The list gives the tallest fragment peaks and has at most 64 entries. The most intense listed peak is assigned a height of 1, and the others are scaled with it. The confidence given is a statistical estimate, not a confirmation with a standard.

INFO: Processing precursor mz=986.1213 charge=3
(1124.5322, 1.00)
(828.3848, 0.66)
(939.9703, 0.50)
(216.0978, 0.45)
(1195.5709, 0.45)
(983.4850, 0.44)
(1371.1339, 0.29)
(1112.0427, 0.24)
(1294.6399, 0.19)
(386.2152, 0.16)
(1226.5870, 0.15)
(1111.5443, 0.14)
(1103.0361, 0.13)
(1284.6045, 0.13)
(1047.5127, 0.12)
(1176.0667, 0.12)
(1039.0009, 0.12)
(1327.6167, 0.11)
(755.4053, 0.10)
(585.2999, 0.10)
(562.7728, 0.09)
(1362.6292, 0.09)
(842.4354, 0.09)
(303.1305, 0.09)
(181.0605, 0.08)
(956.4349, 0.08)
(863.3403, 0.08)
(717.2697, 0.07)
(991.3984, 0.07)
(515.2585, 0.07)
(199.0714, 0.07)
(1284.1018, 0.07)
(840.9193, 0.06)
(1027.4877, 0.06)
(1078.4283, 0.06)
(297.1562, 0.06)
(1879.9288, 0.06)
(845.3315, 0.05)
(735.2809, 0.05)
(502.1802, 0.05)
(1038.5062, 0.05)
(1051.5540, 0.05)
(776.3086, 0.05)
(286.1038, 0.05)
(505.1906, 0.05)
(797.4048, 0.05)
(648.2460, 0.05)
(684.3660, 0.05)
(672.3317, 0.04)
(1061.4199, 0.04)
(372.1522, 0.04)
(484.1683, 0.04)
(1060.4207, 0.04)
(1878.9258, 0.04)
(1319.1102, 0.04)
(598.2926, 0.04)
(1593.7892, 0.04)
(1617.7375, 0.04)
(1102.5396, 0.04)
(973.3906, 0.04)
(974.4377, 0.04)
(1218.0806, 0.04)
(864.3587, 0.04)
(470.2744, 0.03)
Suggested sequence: SQSSDTEQQSPTSGGGKVAPAQPSEEGPGR
Confidence: 99%
Monoisotopic mass: 2955.3442 Da
Intensity explained: 89%
Cleavages seen: 19 of 29
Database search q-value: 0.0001
Protein: Eukaryotic translation initiation factor 4B (EIF4B, P23588)
Location: 495-524
Residues whose order the peaks leave open: S1-Q2, P11-T12, G14-K17, P23-E25, G27-R30
Labelled peaks:
386.22: y4
515.26: y5 +E
828.38: y8 +PSE
956.43: y9 +Q
1027.49: y10 +A
1124.53: y11 +P
562.77: y11^2
1195.57: y12 +A
598.29: y12^2
1294.64: y13 +V
1593.79: y17
797.40: y17^2
840.92: y18^2 +S
1878.93: y20 +PT
939.97: y20^2
983.49: y21^2 +S
1047.51: y22^2 +Q
1111.54: y23^2 +Q
1176.07: y24^2 +E
1226.59: y25^2 +T
1284.10: y26^2 +D
1327.62: y27^2 +S
1371.13: y28^2 +S
216.10: b2 +SQ
303.13: b3 +S
505.19: b5 +SD
735.28: b7 +TE
863.34: b8 +Q
991.40: b9 +Q
1078.43: b10 +S
1038.51: y22-H2O^2
1039.00: y22-NH3^2
1102.54: y23-H2O^2
1103.04: y23-NH3^2
1218.08: y25-NH3^2
1319.11: y27-NH3^2
1362.63: y28-NH3^2
199.07: b2-NH3
286.10: b3-NH3
372.15: b4-H2O
717.27: b7-H2O
845.33: b8-H2O
973.39: b9-H2O
1060.42: b10-H2O
297.16: PAQ internal
1061.42: b10-H2O M+1
1112.04: y23^2 M+1
1284.60: y26^2 M+1
1879.93: y20 M+1

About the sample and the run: Species sampled: Homo sapiens. Sample conditions: strain: HAP1; material: cells; genotype: ADO knockout, transfected with JUNB-FLAG plasmid; health: chronic myelogenous leukemia derived cell line; treatment: non-targeting control siRNA; dose: 25 nM siRNA; medium: IMDM; extract: JUNB-FLAG immunoprecipitation (Flag-Trap), Arg-C digest. MS/MS on Orbitrap Eclipse, fragmentation by HCD.